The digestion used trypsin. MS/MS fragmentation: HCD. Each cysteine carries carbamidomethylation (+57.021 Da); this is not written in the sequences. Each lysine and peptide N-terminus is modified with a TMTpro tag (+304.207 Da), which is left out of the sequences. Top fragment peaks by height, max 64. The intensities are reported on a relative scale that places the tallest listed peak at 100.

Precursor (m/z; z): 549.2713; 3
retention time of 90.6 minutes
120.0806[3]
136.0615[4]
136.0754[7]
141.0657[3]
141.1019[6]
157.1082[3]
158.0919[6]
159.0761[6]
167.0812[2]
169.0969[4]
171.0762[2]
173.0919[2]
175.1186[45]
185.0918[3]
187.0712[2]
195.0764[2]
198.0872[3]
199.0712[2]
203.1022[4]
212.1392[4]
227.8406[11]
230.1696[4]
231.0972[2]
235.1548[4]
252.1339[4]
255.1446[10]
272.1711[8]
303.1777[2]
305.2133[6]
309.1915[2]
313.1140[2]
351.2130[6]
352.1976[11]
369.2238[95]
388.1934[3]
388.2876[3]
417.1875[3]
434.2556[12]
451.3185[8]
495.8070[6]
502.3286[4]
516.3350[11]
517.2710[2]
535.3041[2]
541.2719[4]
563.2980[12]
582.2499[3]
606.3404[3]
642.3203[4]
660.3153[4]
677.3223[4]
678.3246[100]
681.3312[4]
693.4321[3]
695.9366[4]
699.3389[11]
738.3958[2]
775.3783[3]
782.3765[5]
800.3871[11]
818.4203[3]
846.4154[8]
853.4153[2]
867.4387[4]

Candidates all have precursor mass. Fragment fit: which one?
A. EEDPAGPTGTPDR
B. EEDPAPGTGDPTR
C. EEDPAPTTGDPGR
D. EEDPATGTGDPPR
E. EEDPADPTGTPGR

Choice D (EEDPATGTGDPPR). In terms of matched b and y ions, the counts are 7 for A, 7 for B, 7 for C, 12 for D and 7 for E.

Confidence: 99%
Peak annotations:
- y1, 175.1186
- y2, 272.1711
- y3, 369.2238
- y5, 541.2719
- y6, 642.3203
- y7, 699.3389
- y8, 800.3871
- b1, 434.2556
- b2, 563.2980
- b3, 678.3246
- b4, 775.3783
- b5, 846.4154
- y1-18, 157.1082
- y1-17, 158.0919
- y2-17, 255.1446
- y3-18, 351.2130
- y3-17, 352.1976
- y7-18, 681.3312
- y8-18, 782.3765
- y9-18, 853.4153
- b3-18, 660.3153
- a2, 535.3041
- a5, 818.4203
- internal TG-18, 141.0657
- internal PA-28, 141.1019
- internal TG, 159.0761
- internal PA, 169.0969
- internal AT, 173.0919
- whole tag, 305.2133